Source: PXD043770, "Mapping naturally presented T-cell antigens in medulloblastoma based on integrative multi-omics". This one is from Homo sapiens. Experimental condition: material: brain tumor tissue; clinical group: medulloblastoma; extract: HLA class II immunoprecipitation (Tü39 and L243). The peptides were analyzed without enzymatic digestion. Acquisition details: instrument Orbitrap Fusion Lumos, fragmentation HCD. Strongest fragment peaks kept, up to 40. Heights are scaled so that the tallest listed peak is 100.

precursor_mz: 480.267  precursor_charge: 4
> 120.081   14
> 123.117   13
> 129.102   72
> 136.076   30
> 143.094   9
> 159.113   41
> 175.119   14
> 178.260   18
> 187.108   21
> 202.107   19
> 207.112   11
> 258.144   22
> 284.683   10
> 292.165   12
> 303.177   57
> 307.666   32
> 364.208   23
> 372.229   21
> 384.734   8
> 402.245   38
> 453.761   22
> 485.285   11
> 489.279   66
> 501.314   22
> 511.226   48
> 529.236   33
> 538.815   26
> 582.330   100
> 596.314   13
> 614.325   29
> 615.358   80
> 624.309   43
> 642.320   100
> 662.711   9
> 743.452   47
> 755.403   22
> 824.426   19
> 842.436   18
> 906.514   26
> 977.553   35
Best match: EERNLLSVAYKNVVGAR - 99%
Cleavages seen: 12 of 16 | Residues whose order the peaks leave open: E1-N4, G15-A16
Ions assigned:
136.076 imm(Y)
159.113 int SV-CO
175.119 y1
187.108 int SV
258.144 int SVA
292.165 int YK
303.177 y3
372.229 y7²⁺
402.245 y4
453.761 y8²⁺
489.279 y9²⁺
501.314 y5
511.226 b4-H2O
529.236 b4
538.815 y10²⁺
582.330 y11²⁺
614.325 a5
615.358 y6
624.309 b5-H2O
642.320 b5
743.452 y7
755.403 b6
824.426 b7-H2O
842.436 b7
906.514 y8
977.553 y9